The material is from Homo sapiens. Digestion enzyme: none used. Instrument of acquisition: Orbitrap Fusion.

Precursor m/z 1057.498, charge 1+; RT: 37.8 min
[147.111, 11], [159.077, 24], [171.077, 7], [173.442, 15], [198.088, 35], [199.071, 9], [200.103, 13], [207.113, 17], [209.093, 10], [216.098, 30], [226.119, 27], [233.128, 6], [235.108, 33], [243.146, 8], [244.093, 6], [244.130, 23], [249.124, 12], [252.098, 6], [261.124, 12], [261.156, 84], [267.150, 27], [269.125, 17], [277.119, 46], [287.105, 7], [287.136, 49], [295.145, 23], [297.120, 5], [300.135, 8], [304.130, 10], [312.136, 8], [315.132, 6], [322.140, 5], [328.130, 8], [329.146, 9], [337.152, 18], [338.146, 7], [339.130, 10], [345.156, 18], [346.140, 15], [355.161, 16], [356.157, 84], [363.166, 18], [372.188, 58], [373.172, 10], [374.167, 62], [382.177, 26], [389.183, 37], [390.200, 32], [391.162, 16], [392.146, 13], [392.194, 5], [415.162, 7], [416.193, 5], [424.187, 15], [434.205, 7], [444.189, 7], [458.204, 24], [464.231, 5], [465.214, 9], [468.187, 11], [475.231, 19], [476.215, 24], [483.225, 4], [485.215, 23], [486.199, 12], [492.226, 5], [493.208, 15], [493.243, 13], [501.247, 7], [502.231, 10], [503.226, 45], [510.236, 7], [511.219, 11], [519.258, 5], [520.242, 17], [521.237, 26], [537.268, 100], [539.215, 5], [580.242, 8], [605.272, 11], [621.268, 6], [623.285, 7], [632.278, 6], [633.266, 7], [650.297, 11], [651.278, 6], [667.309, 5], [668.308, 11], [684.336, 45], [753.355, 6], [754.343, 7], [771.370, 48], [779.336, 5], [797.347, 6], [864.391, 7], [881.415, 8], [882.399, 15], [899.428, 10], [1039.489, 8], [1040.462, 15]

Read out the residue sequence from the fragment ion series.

Precursor (1+) at m/z 1057.498: neutral mass 1056.491 Da.

y series from the C-terminal end, starting value H2O + H+ (19.018):
y1 147.111: +128.093 = K
y2 261.156: +114.045 = N
y3 390.200: +129.044 = E
y4 537.268: +147.068 = F
y5 684.336: +147.068 = F
y6 771.370: +87.034 = S
y7 899.428: +128.058 = Q
MH+ exceeds the last y ion by 158.07, corresponding to possibly A + S, or G + T (order not shown)

b ladder as read from the N-terminus, with a proton (1.007) as the base:
b2 159.077: +158.070 = possibly A + S, or G + T (order not shown)
b3 287.136: +128.059 = Q
b4 374.167: +87.031 = S
b5 521.237: +147.070 = F
b6 668.308: +147.071 = F
b7 797.347: +129.039 = E
Last b -> MH+ - H2O (whole peptide): 242.14 = possibly E + L/I, or K + N (order not shown)

The steps fix [158.070 Da]QSFFENK, where a mass stands for residues that they leave open.

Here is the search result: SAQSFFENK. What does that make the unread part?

The gap of 158.070 is SA, calculated 158.069.
Total: 1056.488 Da calculated, 1056.491 Da from the precursor.

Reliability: confident, 99%
Assigned peaks: 147.111 [y1] | 159.077 [b2] | 198.088 [internal-QS-18] | 200.103 [internal-AQ] | 207.113 [internal-SF-28] | 216.098 [internal-QS] | 235.108 [internal-SF] | 243.146 [y2-18] | 244.093 [internal-EN] | 249.124 [internal-FE-28] | 261.156 [y2] | 267.150 [internal-FF-28] | 277.119 [internal-FE] | 287.136 [b3] | 295.145 [internal-FF] | 345.156 [internal-QSF-18] | 356.157 [b4-18] | 363.166 [internal-QSF] | 372.188 [y3-18] | 374.167 [b4] | 382.177 [internal-SFF] | 390.200 [y3] | 391.162 [internal-FEN] | 424.187 [internal-FFE] | 434.205 [internal-AQSF] | 493.243 [a5] | 503.226 [b5-18] | 510.236 [internal-QSFF] | 511.219 [internal-SFFE] | 519.258 [y4-18] | 520.242 [y4-17] | 521.237 [b5] | 537.268 [y4] | 650.297 [b6-18] | 651.278 [b6-17] | 667.309 [y5-17] | 668.308 [b6] | 684.336 [y5] | 753.355 [y6-18] | 754.343 [y6-17] | 771.370 [y6] | 779.336 [b7-18] | 797.347 [b7] | 881.415 [y7-18] | 882.399 [y7-17] | 899.428 [y7] | 1039.489 [p-18] | 1040.462 [p-17]